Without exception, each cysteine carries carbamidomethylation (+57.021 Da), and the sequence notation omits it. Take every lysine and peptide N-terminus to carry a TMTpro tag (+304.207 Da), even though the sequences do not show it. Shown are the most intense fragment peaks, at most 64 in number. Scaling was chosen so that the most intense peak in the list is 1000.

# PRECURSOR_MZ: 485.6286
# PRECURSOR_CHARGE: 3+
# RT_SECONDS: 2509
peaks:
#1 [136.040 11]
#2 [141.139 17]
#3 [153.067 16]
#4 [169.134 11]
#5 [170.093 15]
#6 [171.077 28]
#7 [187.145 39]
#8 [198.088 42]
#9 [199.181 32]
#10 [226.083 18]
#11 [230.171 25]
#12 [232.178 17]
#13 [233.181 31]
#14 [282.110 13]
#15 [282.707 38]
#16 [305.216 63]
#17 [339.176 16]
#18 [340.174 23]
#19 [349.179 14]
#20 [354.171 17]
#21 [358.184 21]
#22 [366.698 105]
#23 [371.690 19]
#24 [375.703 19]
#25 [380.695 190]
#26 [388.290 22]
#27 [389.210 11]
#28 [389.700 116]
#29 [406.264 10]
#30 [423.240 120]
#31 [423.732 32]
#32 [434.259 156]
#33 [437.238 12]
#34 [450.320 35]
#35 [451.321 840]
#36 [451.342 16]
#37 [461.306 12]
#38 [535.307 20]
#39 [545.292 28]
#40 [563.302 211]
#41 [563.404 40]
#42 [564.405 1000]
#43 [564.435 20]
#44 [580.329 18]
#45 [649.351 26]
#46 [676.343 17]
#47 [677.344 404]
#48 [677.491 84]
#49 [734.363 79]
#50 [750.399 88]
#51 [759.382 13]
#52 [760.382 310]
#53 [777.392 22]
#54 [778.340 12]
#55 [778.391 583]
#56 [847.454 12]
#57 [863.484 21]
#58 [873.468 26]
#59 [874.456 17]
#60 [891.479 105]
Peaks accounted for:
m/z 564.405: y2
m/z 451.321: y1
m/z 778.391: b4
m/z 677.344: b3
m/z 760.382: b4-H2O
m/z 563.302: b2
m/z 434.259: b1
m/z 891.479: b5
m/z 750.399: a4
m/z 677.491: y3
m/z 305.216: intact tag
m/z 282.707: y2++
m/z 545.292: b2-H2O
m/z 649.351: a3
m/z 873.468: b5-H2O
m/z 863.484: a5
m/z 535.307: a2
m/z 874.456: b5-NH3
m/z 406.264: a1
Ranking: {"EENTLLK": "99%"}
PTMs: only the fixed ones
Chemical formula: C52[13C]14H113N11[15N]4O20
Monoisotopic mass: 1453.8637 Da
Explained intensity: 75%
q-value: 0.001
Source protein: Unconventional myosin-Va (Myo5a, Q99104)
Species: Mus musculus

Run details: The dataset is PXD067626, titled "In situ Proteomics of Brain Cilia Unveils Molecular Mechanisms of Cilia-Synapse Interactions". Sample source (organism): Mus musculus. Conditions of this sample: extract: streptavidin-enriched biotinylated proteins; fraction: fraction 4. The proteins had been digested by trypsin. Dissociation method: HCD.